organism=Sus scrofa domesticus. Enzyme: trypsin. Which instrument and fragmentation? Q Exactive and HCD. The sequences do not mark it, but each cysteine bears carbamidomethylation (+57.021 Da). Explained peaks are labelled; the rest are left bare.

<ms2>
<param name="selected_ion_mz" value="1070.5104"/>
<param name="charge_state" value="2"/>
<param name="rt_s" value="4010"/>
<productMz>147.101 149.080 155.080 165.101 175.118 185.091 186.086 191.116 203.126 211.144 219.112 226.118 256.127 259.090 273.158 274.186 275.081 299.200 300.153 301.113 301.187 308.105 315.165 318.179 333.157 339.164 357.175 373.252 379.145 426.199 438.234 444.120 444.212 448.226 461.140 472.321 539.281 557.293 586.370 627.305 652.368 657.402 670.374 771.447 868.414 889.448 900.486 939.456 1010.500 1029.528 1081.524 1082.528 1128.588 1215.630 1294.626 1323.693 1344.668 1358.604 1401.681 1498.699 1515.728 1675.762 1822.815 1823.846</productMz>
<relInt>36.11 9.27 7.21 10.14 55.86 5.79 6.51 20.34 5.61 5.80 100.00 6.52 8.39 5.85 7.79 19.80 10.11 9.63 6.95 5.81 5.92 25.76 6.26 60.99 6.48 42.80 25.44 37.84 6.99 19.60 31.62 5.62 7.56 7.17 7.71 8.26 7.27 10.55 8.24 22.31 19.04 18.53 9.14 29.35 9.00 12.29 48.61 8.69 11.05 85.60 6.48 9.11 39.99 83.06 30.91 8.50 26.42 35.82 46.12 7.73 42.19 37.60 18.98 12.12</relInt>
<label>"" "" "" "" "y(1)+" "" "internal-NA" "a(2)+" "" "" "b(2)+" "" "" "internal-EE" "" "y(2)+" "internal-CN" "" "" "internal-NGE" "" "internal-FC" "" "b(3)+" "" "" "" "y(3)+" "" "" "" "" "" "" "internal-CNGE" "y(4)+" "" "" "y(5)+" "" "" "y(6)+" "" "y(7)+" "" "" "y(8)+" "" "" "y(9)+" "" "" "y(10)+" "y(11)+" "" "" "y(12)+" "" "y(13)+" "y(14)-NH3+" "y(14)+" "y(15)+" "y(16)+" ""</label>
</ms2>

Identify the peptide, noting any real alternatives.
  FAVFCNGESVEENANVVVR: almost certain, 99%